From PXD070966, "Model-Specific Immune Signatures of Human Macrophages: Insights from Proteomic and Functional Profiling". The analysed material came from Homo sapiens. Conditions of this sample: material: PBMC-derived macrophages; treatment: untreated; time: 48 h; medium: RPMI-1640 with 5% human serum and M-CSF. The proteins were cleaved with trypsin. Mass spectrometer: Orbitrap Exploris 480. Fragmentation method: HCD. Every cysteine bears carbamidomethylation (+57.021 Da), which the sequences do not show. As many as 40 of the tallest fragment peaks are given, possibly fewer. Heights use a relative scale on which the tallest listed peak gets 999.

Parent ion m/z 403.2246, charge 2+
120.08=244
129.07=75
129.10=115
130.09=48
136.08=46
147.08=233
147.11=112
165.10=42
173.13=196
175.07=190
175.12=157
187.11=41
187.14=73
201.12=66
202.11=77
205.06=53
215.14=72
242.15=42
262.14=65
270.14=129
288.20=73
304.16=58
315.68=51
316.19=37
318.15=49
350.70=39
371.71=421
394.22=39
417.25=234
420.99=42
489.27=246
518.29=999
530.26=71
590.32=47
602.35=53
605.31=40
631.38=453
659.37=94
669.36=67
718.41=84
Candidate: SSITLER
ID confidence: 99%
PTMs: none | Chemical formula: C33H60N10O13 | Theoretical neutral mass: 804.4341 Da | Precursor error: +0.6 ppm | Matched intensity: 58% | Backbone bonds with an ion: 6 of 6 | Source protein: Tyrosine-protein kinase Fgr (FGR, P09769) | Organism: Homo sapiens | Residues whose order the peaks leave open: none
Interpreted peaks:
147.08: a2+
173.13: internal-SI-CO
175.07: b2+
175.12: y1+
187.14: internal-IT-CO
201.12: internal-SI
215.14: internal-IT
270.14: b3-H2O+
304.16: y2+
316.19: y5++
350.70: y6-H2O++
394.22: precursor-H2O++
417.25: y3+
518.29: y4+
631.38: y5+
718.41: y6+
Probable second peptide in the scan: M(ox)GIGGLDK [z=2] - y1+ 147.11, b2+ 205.06, y2+ 262.14, b3+ 318.15, y5+ 489.27, y6+ 602.35, y7+ 659.37